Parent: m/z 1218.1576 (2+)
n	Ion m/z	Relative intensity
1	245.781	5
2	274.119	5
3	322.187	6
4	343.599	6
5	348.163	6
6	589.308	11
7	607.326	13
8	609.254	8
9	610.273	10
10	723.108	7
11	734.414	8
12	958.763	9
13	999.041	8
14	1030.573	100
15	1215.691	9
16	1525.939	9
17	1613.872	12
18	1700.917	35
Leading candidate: AGPGPGGLQSGQTIALPAQGLIEFR (prob. 90%)
Modifications: none; Molecular formula: C108H175N31O33; Monoisotopic mass: 2434.2969 Da; Explained intensity: 69%; Bond coverage: 6 of 24; Protein match: Transcriptional regulator protein Pur-beta (PURB, Q96QR8); Position in protein: 159-183; Taxon: Homo sapiens; Precursor neutral mass: 2434.301 Da; Specificity: one end was not made by the enzyme; Residues the ladder does not order: A1-L8, G11-L16, P17-Q19, G20-E23, F24-R25
Fragment assignments: y9 (1030.573), y16 (1700.917), b8 (607.326), y15 (1613.872), b8-18 (589.308), y6 (734.414), y2 (322.187)

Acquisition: Source organism: Homo sapiens. Sample details: strain: Jurkat Flp-In T-REx; material: GFP-trap immunoprecipitate from cell lysate. The peptides come from proteins digested with trypsin. Measurements were performed with Q Exactive as the instrument. Fragments with a clear isotope pattern were recalculated as singly charged ions.